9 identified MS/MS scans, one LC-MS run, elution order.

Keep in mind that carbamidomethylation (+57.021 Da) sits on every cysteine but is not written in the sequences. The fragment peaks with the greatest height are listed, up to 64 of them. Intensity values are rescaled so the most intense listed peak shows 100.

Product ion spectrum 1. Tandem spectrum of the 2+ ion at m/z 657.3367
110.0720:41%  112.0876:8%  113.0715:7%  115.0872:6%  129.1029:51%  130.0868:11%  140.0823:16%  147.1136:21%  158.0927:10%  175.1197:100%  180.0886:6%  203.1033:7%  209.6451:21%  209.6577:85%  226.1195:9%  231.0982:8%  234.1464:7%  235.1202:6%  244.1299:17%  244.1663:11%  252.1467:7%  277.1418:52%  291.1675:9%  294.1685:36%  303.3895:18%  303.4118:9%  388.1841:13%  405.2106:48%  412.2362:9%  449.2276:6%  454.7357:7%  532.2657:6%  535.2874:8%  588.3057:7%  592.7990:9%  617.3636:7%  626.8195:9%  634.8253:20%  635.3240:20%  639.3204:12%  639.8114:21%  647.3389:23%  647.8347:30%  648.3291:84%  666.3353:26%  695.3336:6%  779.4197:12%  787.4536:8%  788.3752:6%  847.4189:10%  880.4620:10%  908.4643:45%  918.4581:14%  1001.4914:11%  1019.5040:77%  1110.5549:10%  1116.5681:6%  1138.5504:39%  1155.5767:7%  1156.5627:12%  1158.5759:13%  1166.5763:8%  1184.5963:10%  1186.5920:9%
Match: HRTAAEIETER picked at isotope +1
Conf.: firm, 99%
PTMs: none | Formula: C53H89N19O20 | Intensity explained: 61% | Residues whose order the peaks leave open: A5-E6, T9-E10
Ion assignments:
110.0720:41%(imm. H)  112.0876:8%(imm. R-NH3)  113.0715:7%(unassigned)  115.0872:6%(unassigned)  129.1029:51%(unassigned)  130.0868:11%(unassigned)  140.0823:16%(unassigned)  147.1136:21%(unassigned)  158.0927:10%(y1-NH3)  175.1197:100%(y1)  180.0886:6%(unassigned)  203.1033:7%(internal-ET-CO)  209.6451:21%(unassigned)  209.6577:85%(unassigned)  226.1195:9%(internal-TAA-H2O)  231.0982:8%(internal-ET)  234.1464:7%(unassigned)  235.1202:6%(unassigned)  244.1299:17%(internal-TAA)  244.1663:11%(unassigned)  252.1467:7%(unassigned)  277.1418:52%(b2-NH3)  291.1675:9%(unassigned)  294.1685:36%(b2)  303.3895:18%(unassigned)  303.4118:9%(unassigned)  388.1841:13%(y3-NH3)  405.2106:48%(y3)  412.2362:9%(unassigned)  449.2276:6%(b4-NH3)  454.7357:7%(b8++)  532.2657:6%(unassigned)  535.2874:8%(unassigned)  588.3057:7%(y10++)  592.7990:9%(unassigned)  617.3636:7%(unassigned)  626.8195:9%(unassigned)  634.8253:20%(unassigned)  635.3240:20%(unassigned)  639.3204:12%(unassigned)  639.8114:21%(unassigned)  647.3389:23%(y5)  647.8347:30%(prec-H2O++)  648.3291:84%(prec-NH3++)  666.3353:26%(b6)  695.3336:6%(unassigned)  779.4197:12%(b7)  787.4536:8%(unassigned)  788.3752:6%(unassigned)  847.4189:10%(y7)  880.4620:10%(a8)  908.4643:45%(b8)  918.4581:14%(y8)  1001.4914:11%(y9-H2O)  1019.5040:77%(y9)  1110.5549:10%(a10)  1116.5681:6%(unassigned)  1138.5504:39%(b10)  1155.5767:7%(unassigned)  1156.5627:12%(unassigned)  1158.5759:13%(y10-NH3)  1166.5763:8%(unassigned)  1184.5963:10%(unassigned)  1186.5920:9%(unassigned)

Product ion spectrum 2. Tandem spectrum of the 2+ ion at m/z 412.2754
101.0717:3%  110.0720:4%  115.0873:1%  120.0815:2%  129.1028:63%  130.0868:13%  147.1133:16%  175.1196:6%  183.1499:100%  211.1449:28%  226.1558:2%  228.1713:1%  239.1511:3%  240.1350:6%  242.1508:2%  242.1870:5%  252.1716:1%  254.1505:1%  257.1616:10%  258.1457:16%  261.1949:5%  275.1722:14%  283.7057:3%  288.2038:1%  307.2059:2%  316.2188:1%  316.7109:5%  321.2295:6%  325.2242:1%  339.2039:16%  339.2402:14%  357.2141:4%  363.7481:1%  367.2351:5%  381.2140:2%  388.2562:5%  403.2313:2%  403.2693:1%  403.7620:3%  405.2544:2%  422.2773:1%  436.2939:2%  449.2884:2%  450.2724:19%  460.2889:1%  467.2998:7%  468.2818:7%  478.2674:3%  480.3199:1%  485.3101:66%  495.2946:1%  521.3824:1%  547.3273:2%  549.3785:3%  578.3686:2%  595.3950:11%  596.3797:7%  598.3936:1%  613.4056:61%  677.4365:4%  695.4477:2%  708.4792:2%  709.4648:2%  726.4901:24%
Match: PIKPIQK
Conf.: firm, 99%
PTMs: none | Formula: C39H70N10O9 | Error: +4.3 ppm | Intensity explained: 83% | Residues whose order the peaks leave open: none
Ion assignments:
101.0717:3%(imm. Q)  110.0720:4%(unassigned)  115.0873:1%(unassigned)  120.0815:2%(unassigned)  129.1028:63%(y1-H2O)  130.0868:13%(y1-NH3)  147.1133:16%(y1)  175.1196:6%(unassigned)  183.1499:100%(a2)  211.1449:28%(b2)  226.1558:2%(internal-KP)  228.1713:1%(unassigned)  239.1511:3%(unassigned)  240.1350:6%(unassigned)  242.1508:2%(internal-IQ)  242.1870:5%(internal-IK)  252.1716:1%(unassigned)  254.1505:1%(unassigned)  257.1616:10%(y2-H2O)  258.1457:16%(y2-NH3)  261.1949:5%(unassigned)  275.1722:14%(y2)  283.7057:3%(unassigned)  288.2038:1%(unassigned)  307.2059:2%(y5++)  316.2188:1%(unassigned)  316.7109:5%(unassigned)  321.2295:6%(b3-H2O)  325.2242:1%(unassigned)  339.2039:16%(internal-PIQ)  339.2402:14%(b3)  357.2141:4%(unassigned)  363.7481:1%(y6++)  367.2351:5%(unassigned)  381.2140:2%(unassigned)  388.2562:5%(y3)  403.2313:2%(unassigned)  403.2693:1%(prec-H2O++)  403.7620:3%(prec-NH3++)  405.2544:2%(unassigned)  422.2773:1%(unassigned)  436.2939:2%(b4)  449.2884:2%(unassigned)  450.2724:19%(unassigned)  460.2889:1%(unassigned)  467.2998:7%(y4-H2O)  468.2818:7%(y4-NH3)  478.2674:3%(unassigned)  480.3199:1%(unassigned)  485.3101:66%(y4)  495.2946:1%(unassigned)  521.3824:1%(a5)  547.3273:2%(unassigned)  549.3785:3%(b5)  578.3686:2%(unassigned)  595.3950:11%(unassigned)  596.3797:7%(y5-NH3)  598.3936:1%(unassigned)  613.4056:61%(y5)  677.4365:4%(b6)  695.4477:2%(unassigned)  708.4792:2%(unassigned)  709.4648:2%(y6-NH3)  726.4901:24%(y6)

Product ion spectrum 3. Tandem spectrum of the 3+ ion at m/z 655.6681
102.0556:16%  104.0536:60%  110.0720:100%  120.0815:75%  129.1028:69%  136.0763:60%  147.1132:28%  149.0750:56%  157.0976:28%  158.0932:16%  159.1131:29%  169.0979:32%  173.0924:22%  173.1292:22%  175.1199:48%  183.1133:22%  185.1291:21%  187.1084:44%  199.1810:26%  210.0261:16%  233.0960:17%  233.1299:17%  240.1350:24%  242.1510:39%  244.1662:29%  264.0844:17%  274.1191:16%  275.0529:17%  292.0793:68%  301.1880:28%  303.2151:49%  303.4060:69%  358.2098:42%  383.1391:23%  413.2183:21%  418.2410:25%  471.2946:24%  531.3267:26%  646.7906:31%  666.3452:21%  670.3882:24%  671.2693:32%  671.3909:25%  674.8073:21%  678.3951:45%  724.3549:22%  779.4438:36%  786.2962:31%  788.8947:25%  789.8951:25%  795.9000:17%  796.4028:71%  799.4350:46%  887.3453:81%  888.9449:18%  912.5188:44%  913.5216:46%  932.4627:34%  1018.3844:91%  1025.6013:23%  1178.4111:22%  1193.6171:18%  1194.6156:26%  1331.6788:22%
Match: VSANPYHDEGLTFIDRK picked at isotope +3
Conf.: good, 95%
Close rivals: VSAN[Deamidated]PYHDEGLTFIDRK picked at isotope +2 - speculative, 5%
PTMs: none | Formula: C87H132N24O28 | Intensity explained: 35% | Residues whose order the peaks leave open: V1-S2, A3-N4, P5-H7, D8-L11
Ion assignments under the best match:
102.0556:16%(imm. E)  104.0536:60%(unassigned)  110.0720:100%(imm. H)  120.0815:75%(imm. F)  129.1028:69%(y1-H2O)  136.0763:60%(imm. Y)  147.1132:28%(y1)  149.0750:56%(unassigned)  157.0976:28%(unassigned)  158.0932:16%(unassigned)  159.1131:29%(a2)  169.0979:32%(b2-H2O)  173.0924:22%(unassigned)  173.1292:22%(unassigned)  175.1199:48%(unassigned)  183.1133:22%(unassigned)  185.1291:21%(unassigned)  187.1084:44%(b2)  199.1810:26%(unassigned)  210.0261:16%(unassigned)  233.0960:17%(unassigned)  233.1299:17%(unassigned)  240.1350:24%(b3-H2O)  242.1510:39%(unassigned)  244.1662:29%(unassigned)  264.0844:17%(unassigned)  274.1191:16%(unassigned)  275.0529:17%(unassigned)  292.0793:68%(unassigned)  301.1880:28%(unassigned)  303.2151:49%(y2)  303.4060:69%(unassigned)  358.2098:42%(unassigned)  383.1391:23%(unassigned)  413.2183:21%(unassigned)  418.2410:25%(y3)  471.2946:24%(unassigned)  531.3267:26%(y4)  646.7906:31%(unassigned)  666.3452:21%(unassigned)  670.3882:24%(unassigned)  671.2693:32%(unassigned)  671.3909:25%(unassigned)  674.8073:21%(unassigned)  678.3951:45%(y5)  724.3549:22%(unassigned)  779.4438:36%(y6)  786.2962:31%(unassigned)  788.8947:25%(unassigned)  789.8951:25%(unassigned)  795.9000:17%(y13++)  796.4028:71%(y13++ iso1)  799.4350:46%(unassigned)  887.3453:81%(unassigned)  888.9449:18%(unassigned)  912.5188:44%(unassigned)  913.5216:46%(unassigned)  932.4627:34%(unassigned)  1018.3844:91%(unassigned)  1025.6013:23%(unassigned)  1178.4111:22%(unassigned)  1193.6171:18%(y10)  1194.6156:26%(y10 iso1)  1331.6788:22%(unassigned)

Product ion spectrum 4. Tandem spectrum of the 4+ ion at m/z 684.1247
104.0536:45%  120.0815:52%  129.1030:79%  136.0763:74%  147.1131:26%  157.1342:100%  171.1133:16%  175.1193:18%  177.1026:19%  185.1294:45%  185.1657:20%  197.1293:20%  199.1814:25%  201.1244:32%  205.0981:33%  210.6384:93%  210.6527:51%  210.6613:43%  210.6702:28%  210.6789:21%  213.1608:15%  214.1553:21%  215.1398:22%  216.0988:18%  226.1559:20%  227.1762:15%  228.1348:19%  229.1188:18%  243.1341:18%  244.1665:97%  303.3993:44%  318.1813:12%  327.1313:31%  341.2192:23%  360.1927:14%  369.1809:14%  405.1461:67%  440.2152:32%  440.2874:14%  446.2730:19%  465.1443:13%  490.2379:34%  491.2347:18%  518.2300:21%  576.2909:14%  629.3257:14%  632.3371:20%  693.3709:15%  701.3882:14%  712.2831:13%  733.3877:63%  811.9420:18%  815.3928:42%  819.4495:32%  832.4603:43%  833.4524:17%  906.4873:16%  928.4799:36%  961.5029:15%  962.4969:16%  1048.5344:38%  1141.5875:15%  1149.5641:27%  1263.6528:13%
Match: ALNTELKPVYLEVINESPQHNVPK picked at isotope +1
Conf.: good, 90%
PTMs: none | Formula: C123H198N32O38 | Intensity explained: 29% | Residues whose order the peaks leave open: A1-L2, N3-I14, N15-E16, P18-V22
Ion assignments:
104.0536:45%(unassigned)  120.0815:52%(unassigned)  129.1030:79%(y1-H2O)  136.0763:74%(imm. Y)  147.1131:26%(y1)  157.1342:100%(a2)  171.1133:16%(unassigned)  175.1193:18%(unassigned)  177.1026:19%(unassigned)  185.1294:45%(b2)  185.1657:20%(unassigned)  197.1293:20%(unassigned)  199.1814:25%(unassigned)  201.1244:32%(unassigned)  205.0981:33%(unassigned)  210.6384:93%(unassigned)  210.6527:51%(unassigned)  210.6613:43%(unassigned)  210.6702:28%(unassigned)  210.6789:21%(unassigned)  213.1608:15%(unassigned)  214.1553:21%(unassigned)  215.1398:22%(unassigned)  216.0988:18%(unassigned)  226.1559:20%(y2-H2O)  227.1762:15%(unassigned)  228.1348:19%(unassigned)  229.1188:18%(unassigned)  243.1341:18%(unassigned)  244.1665:97%(y2)  303.3993:44%(unassigned)  318.1813:12%(unassigned)  327.1313:31%(unassigned)  341.2192:23%(unassigned)  360.1927:14%(internal-PVY)  369.1809:14%(unassigned)  405.1461:67%(unassigned)  440.2152:32%(unassigned)  440.2874:14%(unassigned)  446.2730:19%(unassigned)  465.1443:13%(unassigned)  490.2379:34%(unassigned)  491.2347:18%(unassigned)  518.2300:21%(unassigned)  576.2909:14%(internal-PQHNV)  629.3257:14%(unassigned)  632.3371:20%(unassigned)  693.3709:15%(unassigned)  701.3882:14%(internal-PVYLEV)  712.2831:13%(unassigned)  733.3877:63%(unassigned)  811.9420:18%(unassigned)  815.3928:42%(unassigned)  819.4495:32%(y7)  832.4603:43%(unassigned)  833.4524:17%(unassigned)  906.4873:16%(y8)  928.4799:36%(unassigned)  961.5029:15%(unassigned)  962.4969:16%(unassigned)  1048.5344:38%(unassigned)  1141.5875:15%(unassigned)  1149.5641:27%(y10)  1263.6528:13%(unassigned)

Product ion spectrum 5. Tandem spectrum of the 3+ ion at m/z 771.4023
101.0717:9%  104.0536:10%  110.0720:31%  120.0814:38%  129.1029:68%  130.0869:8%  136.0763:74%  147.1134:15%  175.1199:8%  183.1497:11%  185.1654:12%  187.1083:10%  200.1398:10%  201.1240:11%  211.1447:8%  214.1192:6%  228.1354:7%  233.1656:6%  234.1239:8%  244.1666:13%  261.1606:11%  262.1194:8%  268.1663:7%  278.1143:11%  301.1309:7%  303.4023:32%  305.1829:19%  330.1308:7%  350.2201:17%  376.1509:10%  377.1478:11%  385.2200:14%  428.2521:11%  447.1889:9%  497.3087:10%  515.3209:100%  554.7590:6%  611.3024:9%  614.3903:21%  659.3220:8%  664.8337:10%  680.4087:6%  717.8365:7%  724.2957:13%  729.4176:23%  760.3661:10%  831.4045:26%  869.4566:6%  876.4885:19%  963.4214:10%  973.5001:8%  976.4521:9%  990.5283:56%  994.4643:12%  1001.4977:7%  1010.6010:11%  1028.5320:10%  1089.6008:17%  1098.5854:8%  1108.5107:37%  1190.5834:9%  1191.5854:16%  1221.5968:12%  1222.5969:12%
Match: KQQPYDAYNLVNFDVPIGTK picked at isotope +2
Conf.: firm, 99%
PTMs: none | Formula: C106H160N26O32 | Intensity explained: 73% | Residues whose order the peaks leave open: K1-Q3, P4-D6, P16-I17, G18-T19
Ion assignments:
101.0717:9%(imm. Q)  104.0536:10%(unassigned)  110.0720:31%(unassigned)  120.0814:38%(imm. F)  129.1029:68%(y1-H2O)  130.0869:8%(y1-NH3)  136.0763:74%(imm. Y)  147.1134:15%(y1)  175.1199:8%(unassigned)  183.1497:11%(internal-PI-CO)  185.1654:12%(unassigned)  187.1083:10%(unassigned)  200.1398:10%(internal-NL-CO)  201.1240:11%(y4-NH3++)  211.1447:8%(internal-PI)  214.1192:6%(internal-VN)  228.1354:7%(internal-NL)  233.1656:6%(unassigned)  234.1239:8%(internal-NF-CO)  244.1666:13%(unassigned)  261.1606:11%(unassigned)  262.1194:8%(internal-NF)  268.1663:7%(internal-PIG)  278.1143:11%(internal-YN)  301.1309:7%(unassigned)  303.4023:32%(unassigned)  305.1829:19%(y3)  330.1308:7%(unassigned)  350.2201:17%(unassigned)  376.1509:10%(internal-PYD)  377.1478:11%(internal-NFD)  385.2200:14%(b3)  428.2521:11%(unassigned)  447.1889:9%(internal-PYDA)  497.3087:10%(y5-H2O)  515.3209:100%(y5)  554.7590:6%(b9++)  611.3024:9%(b10++)  614.3903:21%(y6)  659.3220:8%(unassigned)  664.8337:10%(unassigned)  680.4087:6%(unassigned)  717.8365:7%(unassigned)  724.2957:13%(internal-PYDAYN)  729.4176:23%(y7)  760.3661:10%(b6)  831.4045:26%(b7)  869.4566:6%(unassigned)  876.4885:19%(y8)  963.4214:10%(unassigned)  973.5001:8%(y9-NH3)  976.4521:9%(b8-H2O)  990.5283:56%(y9)  994.4643:12%(b8)  1001.4977:7%(unassigned)  1010.6010:11%(unassigned)  1028.5320:10%(unassigned)  1089.6008:17%(y10)  1098.5854:8%(unassigned)  1108.5107:37%(b9)  1190.5834:9%(unassigned)  1191.5854:16%(unassigned)  1221.5968:12%(b10)  1222.5969:12%(b10 iso1)

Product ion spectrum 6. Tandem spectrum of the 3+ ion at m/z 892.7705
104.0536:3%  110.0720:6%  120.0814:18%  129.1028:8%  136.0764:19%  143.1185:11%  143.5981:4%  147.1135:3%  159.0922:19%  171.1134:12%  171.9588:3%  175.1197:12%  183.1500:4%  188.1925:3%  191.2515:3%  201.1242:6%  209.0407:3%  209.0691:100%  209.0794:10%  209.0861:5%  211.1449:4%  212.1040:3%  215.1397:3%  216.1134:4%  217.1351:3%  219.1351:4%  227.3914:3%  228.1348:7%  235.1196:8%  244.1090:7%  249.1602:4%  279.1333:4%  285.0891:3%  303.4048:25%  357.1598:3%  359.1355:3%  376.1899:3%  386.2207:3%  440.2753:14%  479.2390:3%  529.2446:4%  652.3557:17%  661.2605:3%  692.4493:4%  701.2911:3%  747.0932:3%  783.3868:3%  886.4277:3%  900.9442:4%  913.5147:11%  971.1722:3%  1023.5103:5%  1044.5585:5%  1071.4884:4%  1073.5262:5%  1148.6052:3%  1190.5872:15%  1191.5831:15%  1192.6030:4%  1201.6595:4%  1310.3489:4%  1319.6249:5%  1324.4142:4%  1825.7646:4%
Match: VAGWDTPFPHVFEPFYMPDKHR picked at isotope +3
Conf.: good, 90%
PTMs: none | Formula: C128H173N31O31S | Intensity explained: 37% | Residues whose order the peaks leave open: V1-A2, W4-D5, T6-F12, P14-M17, P18-D19, K20-H21
Ion assignments:
104.0536:3%(imm. M)  110.0720:6%(imm. H)  120.0814:18%(imm. F)  129.1028:8%(unassigned)  136.0764:19%(imm. Y)  143.1185:11%(a2)  143.5981:4%(unassigned)  147.1135:3%(unassigned)  159.0922:19%(imm. W)  171.1134:12%(b2)  171.9588:3%(unassigned)  175.1197:12%(y1)  183.1500:4%(unassigned)  188.1925:3%(unassigned)  191.2515:3%(unassigned)  201.1242:6%(unassigned)  209.0407:3%(unassigned)  209.0691:100%(unassigned)  209.0794:10%(unassigned)  209.0861:5%(unassigned)  211.1449:4%(unassigned)  212.1040:3%(unassigned)  215.1397:3%(unassigned)  216.1134:4%(unassigned)  217.1351:3%(unassigned)  219.1351:4%(unassigned)  227.3914:3%(unassigned)  228.1348:7%(b3)  235.1196:8%(unassigned)  244.1090:7%(unassigned)  249.1602:4%(unassigned)  279.1333:4%(unassigned)  285.0891:3%(unassigned)  303.4048:25%(unassigned)  357.1598:3%(unassigned)  359.1355:3%(internal-GWD)  376.1899:3%(internal-VFE)  386.2207:3%(unassigned)  440.2753:14%(y3)  479.2390:3%(internal-PFPH)  529.2446:4%(b5)  652.3557:17%(y5)  661.2605:3%(unassigned)  692.4493:4%(unassigned)  701.2911:3%(unassigned)  747.0932:3%(unassigned)  783.3868:3%(unassigned)  886.4277:3%(unassigned)  900.9442:4%(unassigned)  913.5147:11%(unassigned)  971.1722:3%(unassigned)  1023.5103:5%(unassigned)  1044.5585:5%(unassigned)  1071.4884:4%(unassigned)  1073.5262:5%(unassigned)  1148.6052:3%(unassigned)  1190.5872:15%(y9)  1191.5831:15%(y9 iso1)  1192.6030:4%(unassigned)  1201.6595:4%(unassigned)  1310.3489:4%(unassigned)  1319.6249:5%(y10)  1324.4142:4%(unassigned)  1825.7646:4%(unassigned)

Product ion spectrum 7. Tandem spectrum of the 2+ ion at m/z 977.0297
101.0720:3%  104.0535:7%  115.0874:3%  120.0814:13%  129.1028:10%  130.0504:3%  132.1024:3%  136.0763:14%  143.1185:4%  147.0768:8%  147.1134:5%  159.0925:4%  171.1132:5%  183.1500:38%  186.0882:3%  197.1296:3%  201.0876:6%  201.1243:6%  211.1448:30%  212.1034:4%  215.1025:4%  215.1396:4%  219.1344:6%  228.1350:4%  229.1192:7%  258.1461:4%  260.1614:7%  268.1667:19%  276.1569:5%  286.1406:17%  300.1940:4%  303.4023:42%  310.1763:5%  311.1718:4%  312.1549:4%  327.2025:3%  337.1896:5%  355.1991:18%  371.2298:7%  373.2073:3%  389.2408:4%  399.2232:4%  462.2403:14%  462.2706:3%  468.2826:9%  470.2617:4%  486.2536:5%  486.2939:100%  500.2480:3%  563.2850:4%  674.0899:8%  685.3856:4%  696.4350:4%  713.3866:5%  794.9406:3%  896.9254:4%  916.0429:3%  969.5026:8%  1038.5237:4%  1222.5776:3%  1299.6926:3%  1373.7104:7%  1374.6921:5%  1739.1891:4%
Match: DLGLASGVANASNSPIPLGSL
Conf.: good, 90%
PTMs: none | Formula: C84H141N23O30 | Error: +12.0 ppm | Intensity explained: 43% | Residues whose order the peaks leave open: D1-L2, S6-V8, A9-A11, S12-S14, P15-I16
Ion assignments:
101.0720:3%(unassigned)  104.0535:7%(unassigned)  115.0874:3%(unassigned)  120.0814:13%(unassigned)  129.1028:10%(unassigned)  130.0504:3%(unassigned)  132.1024:3%(y1)  136.0763:14%(unassigned)  143.1185:4%(unassigned)  147.0768:8%(unassigned)  147.1134:5%(unassigned)  159.0925:4%(unassigned)  171.1132:5%(unassigned)  183.1500:38%(unassigned)  186.0882:3%(unassigned)  197.1296:3%(unassigned)  201.0876:6%(unassigned)  201.1243:6%(a2)  211.1448:30%(unassigned)  212.1034:4%(unassigned)  215.1025:4%(unassigned)  215.1396:4%(unassigned)  219.1344:6%(y2)  228.1350:4%(internal-GVA)  229.1192:7%(b2)  258.1461:4%(a3)  260.1614:7%(unassigned)  268.1667:19%(internal-PLG)  276.1569:5%(y3)  286.1406:17%(b3)  300.1940:4%(unassigned)  303.4023:42%(unassigned)  310.1763:5%(unassigned)  311.1718:4%(unassigned)  312.1549:4%(unassigned)  327.2025:3%(unassigned)  337.1896:5%(unassigned)  355.1991:18%(internal-PLGS)  371.2298:7%(y4-H2O)  373.2073:3%(unassigned)  389.2408:4%(y4)  399.2232:4%(b4)  462.2403:14%(unassigned)  462.2706:3%(unassigned)  468.2826:9%(y5-H2O)  470.2617:4%(b5)  486.2536:5%(unassigned)  486.2939:100%(y5)  500.2480:3%(unassigned)  563.2850:4%(unassigned)  674.0899:8%(unassigned)  685.3856:4%(a8)  696.4350:4%(y7)  713.3866:5%(b8)  794.9406:3%(unassigned)  896.9254:4%(unassigned)  916.0429:3%(unassigned)  969.5026:8%(b11)  1038.5237:4%(b12-H2O)  1222.5776:3%(unassigned)  1299.6926:3%(unassigned)  1373.7104:7%(unassigned)  1374.6921:5%(unassigned)  1739.1891:4%(unassigned)

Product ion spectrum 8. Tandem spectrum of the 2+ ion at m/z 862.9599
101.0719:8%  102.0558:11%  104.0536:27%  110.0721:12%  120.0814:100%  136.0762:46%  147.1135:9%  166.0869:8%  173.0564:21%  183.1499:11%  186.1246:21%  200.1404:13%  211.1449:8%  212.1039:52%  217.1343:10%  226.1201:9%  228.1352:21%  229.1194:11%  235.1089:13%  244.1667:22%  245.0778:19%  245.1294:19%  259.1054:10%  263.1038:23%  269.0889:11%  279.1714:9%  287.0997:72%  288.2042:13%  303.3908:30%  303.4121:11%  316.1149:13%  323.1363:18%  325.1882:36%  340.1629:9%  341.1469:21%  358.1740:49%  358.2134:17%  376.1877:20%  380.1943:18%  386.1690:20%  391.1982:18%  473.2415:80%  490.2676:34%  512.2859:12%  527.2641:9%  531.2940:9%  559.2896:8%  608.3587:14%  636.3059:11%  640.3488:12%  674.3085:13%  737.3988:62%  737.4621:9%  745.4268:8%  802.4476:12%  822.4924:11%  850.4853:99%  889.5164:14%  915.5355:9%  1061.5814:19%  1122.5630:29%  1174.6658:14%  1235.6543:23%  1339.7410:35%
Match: GDNVPIFLHEIPNLF
Conf.: firm, 99%
PTMs: none | Formula: C82H121N19O22 | Error: +6.9 ppm | Intensity explained: 49% | Residues whose order the peaks leave open: G1-D2, P5-E10, P12-N13
Ion assignments:
101.0719:8%(unassigned)  102.0558:11%(imm. E)  104.0536:27%(unassigned)  110.0721:12%(imm. H)  120.0814:100%(imm. F)  136.0762:46%(unassigned)  147.1135:9%(unassigned)  166.0869:8%(y1)  173.0564:21%(b2)  183.1499:11%(unassigned)  186.1246:21%(unassigned)  200.1404:13%(unassigned)  211.1449:8%(unassigned)  212.1039:52%(unassigned)  217.1343:10%(unassigned)  226.1201:9%(unassigned)  228.1352:21%(unassigned)  229.1194:11%(unassigned)  235.1089:13%(unassigned)  244.1667:22%(unassigned)  245.0778:19%(unassigned)  245.1294:19%(unassigned)  259.1054:10%(a3)  263.1038:23%(unassigned)  269.0889:11%(b3-H2O)  279.1714:9%(y2)  287.0997:72%(b3)  288.2042:13%(unassigned)  303.3908:30%(unassigned)  303.4121:11%(unassigned)  316.1149:13%(unassigned)  323.1363:18%(unassigned)  325.1882:36%(internal-IPN)  340.1629:9%(unassigned)  341.1469:21%(unassigned)  358.1740:49%(a4)  358.2134:17%(internal-PIF)  376.1877:20%(y3-NH3)  380.1943:18%(internal-LHE)  386.1690:20%(b4)  391.1982:18%(unassigned)  473.2415:80%(y4-NH3)  490.2676:34%(y4)  512.2859:12%(unassigned)  527.2641:9%(internal-FLHE)  531.2940:9%(unassigned)  559.2896:8%(unassigned)  608.3587:14%(internal-PIFLH)  636.3059:11%(unassigned)  640.3488:12%(unassigned)  674.3085:13%(unassigned)  737.3988:62%(internal-PIFLHE)  737.4621:9%(unassigned)  745.4268:8%(unassigned)  802.4476:12%(unassigned)  822.4924:11%(unassigned)  850.4853:99%(unassigned)  889.5164:14%(unassigned)  915.5355:9%(unassigned)  1061.5814:19%(unassigned)  1122.5630:29%(b10)  1174.6658:14%(unassigned)  1235.6543:23%(b11)  1339.7410:35%(y11)

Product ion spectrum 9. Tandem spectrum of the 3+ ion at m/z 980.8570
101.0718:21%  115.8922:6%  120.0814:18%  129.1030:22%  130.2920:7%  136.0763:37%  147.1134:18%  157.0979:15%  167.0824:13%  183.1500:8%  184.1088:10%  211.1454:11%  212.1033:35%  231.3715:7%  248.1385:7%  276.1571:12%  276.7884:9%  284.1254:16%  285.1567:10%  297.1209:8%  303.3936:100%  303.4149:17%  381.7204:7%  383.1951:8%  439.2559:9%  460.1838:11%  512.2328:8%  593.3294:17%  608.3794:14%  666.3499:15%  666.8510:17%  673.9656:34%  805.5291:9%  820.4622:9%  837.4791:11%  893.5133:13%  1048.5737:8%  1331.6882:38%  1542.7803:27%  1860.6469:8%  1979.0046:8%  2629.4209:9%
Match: GVQPLLDAVLDYLPNPGEVENLGFIEK picked at isotope +1
Conf.: good, 90%
PTMs: none | Formula: C135H211N31O42 | Intensity explained: 50% | Residues whose order the peaks leave open: G1-V2, P4-L6, D7-V9, L10-L13, P14-N15, P16-E18, V19-E20, N21-L22, G23-I25
Ion assignments:
101.0718:21%(imm. Q)  115.8922:6%(unassigned)  120.0814:18%(imm. F)  129.1030:22%(a2)  130.2920:7%(unassigned)  136.0763:37%(imm. Y)  147.1134:18%(y1)  157.0979:15%(b2)  167.0824:13%(unassigned)  183.1500:8%(unassigned)  184.1088:10%(unassigned)  211.1454:11%(unassigned)  212.1033:35%(unassigned)  231.3715:7%(unassigned)  248.1385:7%(unassigned)  276.1571:12%(y2)  276.7884:9%(unassigned)  284.1254:16%(internal-PGE)  285.1567:10%(b3)  297.1209:8%(unassigned)  303.3936:100%(unassigned)  303.4149:17%(unassigned)  381.7204:7%(unassigned)  383.1951:8%(internal-PGEV)  439.2559:9%(internal-PLLD)  460.1838:11%(unassigned)  512.2328:8%(unassigned)  593.3294:17%(y5)  608.3794:14%(b6)  666.3499:15%(y12++)  666.8510:17%(y12++ iso1)  673.9656:34%(unassigned)  805.5291:9%(unassigned)  820.4622:9%(y7)  837.4791:11%(unassigned)  893.5133:13%(b9)  1048.5737:8%(y9)  1331.6882:38%(y12)  1542.7803:27%(y14)  1860.6469:8%(unassigned)  1979.0046:8%(unassigned)  2629.4209:9%(unassigned)

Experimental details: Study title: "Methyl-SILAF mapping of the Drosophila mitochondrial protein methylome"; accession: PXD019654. The sample material stems from Drosophila melanogaster. Protease for the digest: trypsin. Fragmented by HCD.